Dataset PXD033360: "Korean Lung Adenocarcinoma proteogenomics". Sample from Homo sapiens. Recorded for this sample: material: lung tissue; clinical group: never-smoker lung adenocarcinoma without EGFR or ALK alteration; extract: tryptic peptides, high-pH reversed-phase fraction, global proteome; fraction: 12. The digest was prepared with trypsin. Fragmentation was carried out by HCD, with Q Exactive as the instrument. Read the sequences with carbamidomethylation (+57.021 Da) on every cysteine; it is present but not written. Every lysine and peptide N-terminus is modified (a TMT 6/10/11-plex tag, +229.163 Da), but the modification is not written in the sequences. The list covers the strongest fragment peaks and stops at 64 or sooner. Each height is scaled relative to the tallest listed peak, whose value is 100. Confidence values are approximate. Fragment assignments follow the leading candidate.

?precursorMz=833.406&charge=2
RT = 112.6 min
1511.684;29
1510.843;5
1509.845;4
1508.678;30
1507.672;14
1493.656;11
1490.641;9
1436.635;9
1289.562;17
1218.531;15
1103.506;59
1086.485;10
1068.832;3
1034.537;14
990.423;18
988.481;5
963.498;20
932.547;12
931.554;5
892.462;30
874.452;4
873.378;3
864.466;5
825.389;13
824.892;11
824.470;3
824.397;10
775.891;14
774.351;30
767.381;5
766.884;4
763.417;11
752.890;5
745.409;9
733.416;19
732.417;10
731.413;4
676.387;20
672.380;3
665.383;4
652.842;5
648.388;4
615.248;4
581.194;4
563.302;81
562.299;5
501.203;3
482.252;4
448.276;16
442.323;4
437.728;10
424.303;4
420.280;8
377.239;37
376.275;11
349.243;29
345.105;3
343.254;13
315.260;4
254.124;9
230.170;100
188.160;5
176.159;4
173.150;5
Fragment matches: y7 774.351, y9 +SE 990.423, y10 +L 1103.506, y11 +D 1218.531, y12 +A 1289.562, b1 +F 377.239, b2 +A 448.276, b3 +D 563.302, b4 +L 676.387, b5 +S 763.417, b6 +E 892.462, b7 +A 963.498, b8 +A 1034.537, b10^2+ +NR 652.842, b12^2+ +NN 766.884, y3-17 345.105, y4-17 501.203, y5-17 615.248, y10-17 1086.485, b5-18 745.409, b6-18 874.452, a1 349.243, a2 420.280, a4 648.388, a6 864.466, parent-18^2+ 824.397, parent-17^2+ 824.892, cleaved tag 230.170, b12^2+ 13C 767.381, parent-17^2+ 13C 825.389
Assignment: FADLSEAANRNND
Assignment confidence: 0.99
Competing matches: n/a
PTMs: only the fixed ones; Elemental formula: C66[13C]4H109N20[15N]O26; Monoisotopic mass: 1664.7957 Da; Matched intensity: 68%; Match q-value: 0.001; Residues the ladder does not order: N9-R10